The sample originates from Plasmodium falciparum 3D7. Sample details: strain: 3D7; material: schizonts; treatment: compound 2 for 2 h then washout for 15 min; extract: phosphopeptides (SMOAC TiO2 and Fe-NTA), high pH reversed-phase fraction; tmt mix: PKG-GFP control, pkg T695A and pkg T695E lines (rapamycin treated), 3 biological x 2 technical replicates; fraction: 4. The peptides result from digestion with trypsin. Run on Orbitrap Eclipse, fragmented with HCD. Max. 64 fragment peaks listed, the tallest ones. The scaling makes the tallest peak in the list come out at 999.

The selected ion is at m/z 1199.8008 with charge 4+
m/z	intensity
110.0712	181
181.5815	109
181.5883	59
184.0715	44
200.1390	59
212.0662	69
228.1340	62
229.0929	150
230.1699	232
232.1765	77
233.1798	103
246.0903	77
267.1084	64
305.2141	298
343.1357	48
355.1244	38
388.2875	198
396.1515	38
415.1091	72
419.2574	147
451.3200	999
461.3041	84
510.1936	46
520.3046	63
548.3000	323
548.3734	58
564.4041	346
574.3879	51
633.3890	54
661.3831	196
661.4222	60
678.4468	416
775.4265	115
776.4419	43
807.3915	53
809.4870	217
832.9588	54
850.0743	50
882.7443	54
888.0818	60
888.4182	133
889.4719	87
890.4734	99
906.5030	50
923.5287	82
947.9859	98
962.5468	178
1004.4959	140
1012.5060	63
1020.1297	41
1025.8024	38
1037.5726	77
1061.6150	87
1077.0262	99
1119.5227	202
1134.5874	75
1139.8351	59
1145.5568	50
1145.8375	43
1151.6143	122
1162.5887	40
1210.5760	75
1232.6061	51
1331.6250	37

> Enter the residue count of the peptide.
Length: 32 residues.

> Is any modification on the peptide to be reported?
Yes, the peptide is modified: a TMTpro tag on the N-terminus, a TMTpro tag on K9, phosphorylation on S20 and a TMTpro tag on K32.

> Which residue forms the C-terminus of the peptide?
K, lysine.

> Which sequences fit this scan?
- [TMTpro]-NEINNDDIK[TMTpro]DDEEHEQDIDS[Phospho]DDMNINNNMNIK[TMTpro], probability 99%

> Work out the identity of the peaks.
imm. H = 110.0712; int IN-28 = 200.1390; int IN = 228.1340; int NN = 229.0929; int MN = 246.0903; int EH = 267.1084; cleaved tag = 305.2141; int NNN = 343.1357; int EEH = 396.1515; b1 = 419.2574; y1 = 451.3200; int HEQD = 510.1936; a2 = 520.3046; b2 = 548.3000; y2 = 564.4041; a3 = 633.3890; b3 = 661.3831; y3-17 = 661.4222; y3 = 678.4468; b4 = 775.4265; int DDIK[TMTpro] = 776.4419; y4 = 809.4870; b9^2 = 832.9588; b17^3 = 888.0818; b17^3 M+1 = 888.4182; b5 = 889.4719; b10^2 = 890.4734; y5-17 = 906.5030; y5 = 923.5287; b11^2 = 947.9859; b6 = 1004.4959; b12^2 = 1012.5060; y6 = 1037.5726; b13^2 = 1077.0262; b7 = 1119.5227; y7-17 = 1134.5874; b14^2 = 1145.5568; y7 = 1151.6143; b8 = 1232.6061; b17^2 = 1331.6250